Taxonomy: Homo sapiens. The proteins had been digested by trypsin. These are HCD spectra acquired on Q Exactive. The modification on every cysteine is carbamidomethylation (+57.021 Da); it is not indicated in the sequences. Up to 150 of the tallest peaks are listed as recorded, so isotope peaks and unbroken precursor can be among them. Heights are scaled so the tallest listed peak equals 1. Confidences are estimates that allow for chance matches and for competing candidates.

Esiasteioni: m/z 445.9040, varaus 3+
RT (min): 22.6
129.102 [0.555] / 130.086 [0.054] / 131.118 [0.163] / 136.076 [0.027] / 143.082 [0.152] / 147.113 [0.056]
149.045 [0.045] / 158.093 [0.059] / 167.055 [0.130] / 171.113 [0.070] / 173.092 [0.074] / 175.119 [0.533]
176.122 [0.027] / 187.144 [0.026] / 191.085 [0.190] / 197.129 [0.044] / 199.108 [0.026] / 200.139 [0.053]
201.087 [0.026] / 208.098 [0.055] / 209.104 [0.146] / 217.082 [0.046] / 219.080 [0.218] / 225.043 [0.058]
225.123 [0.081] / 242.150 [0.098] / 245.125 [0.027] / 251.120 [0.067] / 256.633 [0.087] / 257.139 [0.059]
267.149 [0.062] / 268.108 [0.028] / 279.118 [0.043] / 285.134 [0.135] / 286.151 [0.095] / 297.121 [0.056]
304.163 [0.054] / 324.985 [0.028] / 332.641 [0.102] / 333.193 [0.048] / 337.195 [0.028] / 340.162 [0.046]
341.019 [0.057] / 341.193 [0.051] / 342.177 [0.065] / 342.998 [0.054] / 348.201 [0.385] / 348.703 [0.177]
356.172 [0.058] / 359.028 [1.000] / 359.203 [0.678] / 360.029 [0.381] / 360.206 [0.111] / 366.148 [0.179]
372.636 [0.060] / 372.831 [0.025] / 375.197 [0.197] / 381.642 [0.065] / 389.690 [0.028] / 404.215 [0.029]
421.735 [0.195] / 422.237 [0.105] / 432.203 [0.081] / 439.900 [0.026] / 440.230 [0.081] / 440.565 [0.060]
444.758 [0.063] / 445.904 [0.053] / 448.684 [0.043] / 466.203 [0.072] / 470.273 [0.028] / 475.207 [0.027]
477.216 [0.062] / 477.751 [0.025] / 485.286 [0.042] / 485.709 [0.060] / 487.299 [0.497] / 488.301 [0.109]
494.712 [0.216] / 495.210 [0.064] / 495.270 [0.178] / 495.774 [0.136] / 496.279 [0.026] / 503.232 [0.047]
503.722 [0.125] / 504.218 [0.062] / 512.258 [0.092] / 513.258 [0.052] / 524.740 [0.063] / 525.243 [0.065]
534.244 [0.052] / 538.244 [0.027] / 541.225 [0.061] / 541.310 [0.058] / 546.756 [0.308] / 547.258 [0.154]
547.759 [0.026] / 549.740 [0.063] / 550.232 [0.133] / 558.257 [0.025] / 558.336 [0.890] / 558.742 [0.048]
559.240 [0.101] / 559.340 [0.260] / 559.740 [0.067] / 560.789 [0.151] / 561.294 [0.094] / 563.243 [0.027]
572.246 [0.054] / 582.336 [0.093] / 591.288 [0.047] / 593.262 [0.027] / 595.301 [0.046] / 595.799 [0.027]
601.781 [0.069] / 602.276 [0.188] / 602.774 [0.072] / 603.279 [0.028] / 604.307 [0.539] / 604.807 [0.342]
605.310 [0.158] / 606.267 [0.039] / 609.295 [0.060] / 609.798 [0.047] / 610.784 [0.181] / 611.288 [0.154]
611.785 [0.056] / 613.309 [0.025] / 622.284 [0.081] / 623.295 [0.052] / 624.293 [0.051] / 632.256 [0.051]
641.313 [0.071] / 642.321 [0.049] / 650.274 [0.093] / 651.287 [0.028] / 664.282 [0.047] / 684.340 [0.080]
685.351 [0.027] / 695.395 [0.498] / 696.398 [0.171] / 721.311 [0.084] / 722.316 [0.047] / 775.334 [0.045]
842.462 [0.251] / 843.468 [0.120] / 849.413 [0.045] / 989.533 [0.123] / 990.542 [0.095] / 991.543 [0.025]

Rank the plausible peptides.
KSMFFHAKPSR
Confidence: 99%

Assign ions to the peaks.
y1-NH3 (158.093), y1 (175.119), y1 13C (176.122), internal-SM-CO (191.085), b2-NH3 (199.108), internal-AK (200.139), internal-HA (209.104), internal-SM (219.080), y2-NH3 (245.125), internal-MF-CO (251.120), internal-FH-CO (257.139), internal-MF (279.118), internal-FH (285.134), internal-HAK (337.195), y3-H2O (341.193), y3-NH3 (342.177), y6 2+ (348.201), y6 2+ 13C (348.703), internal-FHA (356.172), y3 (359.203), y3 13C (360.206), internal-SMF (366.148), b6 2+ (389.690), y7 2+ (421.735), y7 2+ 13C (422.237), internal-FFH (432.203), prec-H2O 3+ (439.900), prec-NH3 3+ (440.230), prec-NH3 3+ 13C (440.565), prec 3+ (445.904), y4-NH3 (470.273), b4-NH3 (477.216), y4 (487.299), y4 13C (488.301), y8 2+ (495.270), y8 2+ 13C (495.774), y8 2+ 13C2 (496.279), y5-NH3 (541.310), y5 (558.336), y5 13C (559.340), y9 2+ (560.789), y9 2+ 13C (561.294), internal-MFFH (563.243), y10-H2O 2+ (595.301), y10-H2O 2+ 13C (595.799), y10 2+ (604.307), y10 2+ 13C (604.807), y10 2+ 13C2 (605.310), b5-H2O (623.295), b5 (641.313), b5 13C (642.321), y6 (695.395), y6 13C (696.398), y7 (842.462), y7 13C (843.468), b7 (849.413), y8 (989.533), y8 13C (990.542), y8 13C2 (991.543)

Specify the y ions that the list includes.
y1, y3, y4, y5, y6, y7, y8, y9 and y10.

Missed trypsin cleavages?
After K1; 1 in total.

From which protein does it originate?
Thiamine transporter 2 (SLC19A3, Q9BZV2), residues 195 to 205.